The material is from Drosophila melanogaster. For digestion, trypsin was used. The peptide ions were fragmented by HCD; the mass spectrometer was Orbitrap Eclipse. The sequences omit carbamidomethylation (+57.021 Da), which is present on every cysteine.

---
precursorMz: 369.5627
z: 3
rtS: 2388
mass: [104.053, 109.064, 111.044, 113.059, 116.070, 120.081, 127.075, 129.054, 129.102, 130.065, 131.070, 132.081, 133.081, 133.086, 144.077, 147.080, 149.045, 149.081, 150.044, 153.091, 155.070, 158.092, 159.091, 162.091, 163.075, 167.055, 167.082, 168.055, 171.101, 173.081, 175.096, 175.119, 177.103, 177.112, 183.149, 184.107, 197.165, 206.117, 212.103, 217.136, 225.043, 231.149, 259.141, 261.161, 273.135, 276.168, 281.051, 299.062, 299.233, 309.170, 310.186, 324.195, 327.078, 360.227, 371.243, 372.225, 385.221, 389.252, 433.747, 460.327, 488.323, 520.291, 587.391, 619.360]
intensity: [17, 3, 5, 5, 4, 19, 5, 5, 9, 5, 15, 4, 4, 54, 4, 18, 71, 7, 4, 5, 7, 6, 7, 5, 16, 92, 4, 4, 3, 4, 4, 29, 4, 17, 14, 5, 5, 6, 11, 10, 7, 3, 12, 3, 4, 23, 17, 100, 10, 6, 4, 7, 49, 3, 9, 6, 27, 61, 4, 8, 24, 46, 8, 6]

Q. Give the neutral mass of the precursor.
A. Neutral mass = 3 × (m/z − 1.00728) = 1105.666 Da.

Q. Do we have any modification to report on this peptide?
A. No reportable modification.

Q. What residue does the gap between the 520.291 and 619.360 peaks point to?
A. The observed gap, 99.069, agrees with the residue mass of valine (V), 99.068.

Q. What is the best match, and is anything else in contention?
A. KFIVVMLTR
Est. probability: 0.99

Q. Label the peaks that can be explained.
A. immonium M = 104.053; immonium F = 120.081; y1-NH3 = 158.092; y1 = 175.119; b2-NH3 = 259.141; b2 = 276.168; y5 2+ = 310.186; internal FIV = 360.227; b3-H2O = 371.243; b3-NH3 = 372.225; b3 = 389.252; a4 = 460.327; b4 = 488.323; y4 = 520.291; b5 = 587.391; y5 = 619.360

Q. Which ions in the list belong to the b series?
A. b2, b3, b4 and b5.

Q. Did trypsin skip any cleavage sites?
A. Yes, 1; the enzyme did not cut after K1.

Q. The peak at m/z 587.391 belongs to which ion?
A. m/z 587.391 = b5; the first 5 residues (KFIVV), charge 1+.

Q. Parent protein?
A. UV excision repair protein RAD23 (Rad23, Q9XZE0), residues 67 to 75.